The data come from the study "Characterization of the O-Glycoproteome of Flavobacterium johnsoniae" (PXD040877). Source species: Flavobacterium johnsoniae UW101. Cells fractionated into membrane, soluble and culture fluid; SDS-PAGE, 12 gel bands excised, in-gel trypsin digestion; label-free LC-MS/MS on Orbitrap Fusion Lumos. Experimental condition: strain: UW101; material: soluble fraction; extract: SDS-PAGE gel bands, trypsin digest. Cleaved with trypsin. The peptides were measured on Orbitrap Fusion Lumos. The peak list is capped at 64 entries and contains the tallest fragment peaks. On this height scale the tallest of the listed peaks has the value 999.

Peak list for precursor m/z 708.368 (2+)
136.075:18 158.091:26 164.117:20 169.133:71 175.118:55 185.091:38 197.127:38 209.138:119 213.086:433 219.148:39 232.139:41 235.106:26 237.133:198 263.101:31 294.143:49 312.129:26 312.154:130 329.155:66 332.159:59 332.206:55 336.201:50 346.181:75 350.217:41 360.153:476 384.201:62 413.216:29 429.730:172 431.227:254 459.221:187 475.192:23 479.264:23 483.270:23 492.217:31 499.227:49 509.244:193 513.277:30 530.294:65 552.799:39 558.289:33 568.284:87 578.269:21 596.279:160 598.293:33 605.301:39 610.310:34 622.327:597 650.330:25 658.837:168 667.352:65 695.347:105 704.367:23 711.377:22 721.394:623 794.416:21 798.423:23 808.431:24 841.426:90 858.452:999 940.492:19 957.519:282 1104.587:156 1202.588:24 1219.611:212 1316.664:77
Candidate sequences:
#1 VPDFVHVLYNGR [99%]
Chemical formula: C66H98N18O17
Intensity explained: 93%
Cleavages seen: 11 of 11
From protein: FeS assembly ATPase SufC (Fjoh_1182, A5FKQ6)
Organism: Flavobacterium johnsoniae
Measured neutral mass: 1414.721 Da
Residues whose order the peaks leave open: none
Fragment annotation:
- 858.452: y7
- 721.394: y6
- 622.327: y5
- 360.153: PDF internal
- 213.086: PD internal
- 957.519: y8
- 431.227: a4
- 1219.611: y10
- 237.133: VH internal
- 509.244: y4
- 459.221: b4
- 429.730: y7++
- 658.837: y11++
- 596.279: PDFVH internal
- 1104.587: y9
- 312.154: b3
- 209.138: VH-CO internal
- 695.347: b6
- 841.426: y7-NH3
- 1316.664: y11
- 346.181: y3
- 169.133: a2
- 329.155: y3-NH3
- 530.294: a5
- 667.352: a6
- 384.201: FVH internal
- 175.118: y1
- 336.201: VHV internal
- 294.143: b3-H2O
- 499.227: DFVH internal
- 350.217: HVL internal
- 232.139: y2
- 552.799: y9++
- 605.301: y5-NH3
- 197.127: b2
- 185.091: PD-CO internal
- 610.310: y10++
- 558.289: b5
- 492.217: y4-NH3
- 263.101: DF internal
- 513.277: HVLY internal
- 158.091: y1-NH3
- 235.106: DF-CO internal
- 1202.588: y10-NH3
- 704.367: y6-NH3
- 483.270: FVHV internal
- 479.264: y8++
- 794.416: b7
- 940.492: y8-NH3
- 136.075: imm Y